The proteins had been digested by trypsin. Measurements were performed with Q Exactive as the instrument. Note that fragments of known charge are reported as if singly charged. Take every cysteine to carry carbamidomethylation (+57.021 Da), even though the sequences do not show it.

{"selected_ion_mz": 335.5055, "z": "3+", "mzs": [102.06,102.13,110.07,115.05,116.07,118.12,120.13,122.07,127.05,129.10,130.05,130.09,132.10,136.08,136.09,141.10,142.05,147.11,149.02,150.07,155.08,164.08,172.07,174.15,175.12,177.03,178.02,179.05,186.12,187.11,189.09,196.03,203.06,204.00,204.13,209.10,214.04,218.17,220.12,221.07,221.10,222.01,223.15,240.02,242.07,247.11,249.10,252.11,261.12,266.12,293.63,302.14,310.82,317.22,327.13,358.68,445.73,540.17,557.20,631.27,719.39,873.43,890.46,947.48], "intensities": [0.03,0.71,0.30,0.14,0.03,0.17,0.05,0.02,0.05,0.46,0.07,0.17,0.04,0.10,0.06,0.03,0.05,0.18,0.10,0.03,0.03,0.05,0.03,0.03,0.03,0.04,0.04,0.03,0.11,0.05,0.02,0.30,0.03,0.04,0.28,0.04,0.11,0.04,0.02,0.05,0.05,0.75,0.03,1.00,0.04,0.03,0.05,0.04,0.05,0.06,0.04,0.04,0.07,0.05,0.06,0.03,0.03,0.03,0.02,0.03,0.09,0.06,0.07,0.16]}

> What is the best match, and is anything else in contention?
GGGNHQHIGK
Probability correct: 99%

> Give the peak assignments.
110.07	Imm-H
115.05	b2
129.10	y1-H2O
130.09	y1-NH3
147.11	y1
172.07	b3
186.12	y2-H2O
187.11	y2-NH3
204.13	y2
317.22	y3
445.73	y8 2+
719.39	y6
873.43	y8-NH3
890.46	y8
947.48	y9

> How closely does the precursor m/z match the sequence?
A theoretical m/z of 335.5055 puts the error at -0.1 ppm.

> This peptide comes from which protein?
Ribosomal 60S subunit protein L2B (DASC09_063810, A0AAV5QVW7, Saccharomycopsis crataegensis), residues 212 to 221.

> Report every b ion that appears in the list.
b2 and b3.